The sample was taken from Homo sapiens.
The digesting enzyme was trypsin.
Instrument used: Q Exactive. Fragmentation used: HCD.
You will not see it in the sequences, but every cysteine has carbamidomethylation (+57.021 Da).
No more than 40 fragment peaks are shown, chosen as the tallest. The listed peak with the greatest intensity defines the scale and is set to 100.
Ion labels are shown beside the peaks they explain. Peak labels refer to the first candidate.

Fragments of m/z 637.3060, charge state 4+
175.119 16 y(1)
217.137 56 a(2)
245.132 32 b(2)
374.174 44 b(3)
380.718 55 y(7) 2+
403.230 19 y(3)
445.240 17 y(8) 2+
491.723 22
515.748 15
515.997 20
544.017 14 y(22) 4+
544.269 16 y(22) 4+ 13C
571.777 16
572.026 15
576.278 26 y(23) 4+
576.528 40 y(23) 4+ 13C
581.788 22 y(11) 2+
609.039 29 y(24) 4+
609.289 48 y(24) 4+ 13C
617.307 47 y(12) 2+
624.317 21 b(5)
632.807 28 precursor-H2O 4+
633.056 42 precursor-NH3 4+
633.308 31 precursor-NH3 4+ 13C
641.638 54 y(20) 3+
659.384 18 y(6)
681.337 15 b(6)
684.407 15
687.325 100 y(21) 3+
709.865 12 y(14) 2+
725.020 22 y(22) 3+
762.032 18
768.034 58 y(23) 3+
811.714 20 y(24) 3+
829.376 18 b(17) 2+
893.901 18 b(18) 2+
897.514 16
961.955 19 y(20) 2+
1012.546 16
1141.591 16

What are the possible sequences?
- LMELHGEGSSSGKATGDETGAKVER [90%]